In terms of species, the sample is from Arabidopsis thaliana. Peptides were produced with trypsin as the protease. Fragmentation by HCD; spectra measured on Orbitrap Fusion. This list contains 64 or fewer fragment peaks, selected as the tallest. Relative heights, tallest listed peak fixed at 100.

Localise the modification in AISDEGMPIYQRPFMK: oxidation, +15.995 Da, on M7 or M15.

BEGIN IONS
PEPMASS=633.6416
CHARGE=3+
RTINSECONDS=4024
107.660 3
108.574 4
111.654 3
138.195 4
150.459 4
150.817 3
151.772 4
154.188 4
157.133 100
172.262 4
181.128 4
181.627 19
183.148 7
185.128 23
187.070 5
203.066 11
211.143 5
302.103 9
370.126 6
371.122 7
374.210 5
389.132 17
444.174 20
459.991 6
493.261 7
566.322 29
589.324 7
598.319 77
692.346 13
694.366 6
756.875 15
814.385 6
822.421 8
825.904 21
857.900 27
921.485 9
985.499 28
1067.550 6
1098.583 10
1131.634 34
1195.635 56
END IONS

The site of modification is M15; the peptide is AISDEGMPIYQRPFM(ox)K. M15 accounts for y9²⁺ at 598.319, y7 at 985.499 and y9 at 1195.635, which M7 cannot do.

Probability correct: 0.99
Assignments:
mz,ion
694.366,y5
822.421,y6
985.499,y7
1098.583,y8
1195.635,y9
598.319,y9²⁺
692.346,y11²⁺
756.875,y12²⁺
814.385,y13²⁺
857.900,y14²⁺
185.128,b2
1131.634,y9-CH4SO
566.322,y9-CH4SO²⁺
825.904,y14-CH4SO²⁺
157.133,a2
183.148,int. PI-CO
187.070,int. EG
203.066,int. SD
211.143,int. PI
374.210,int. PIY
389.132,int. SDEG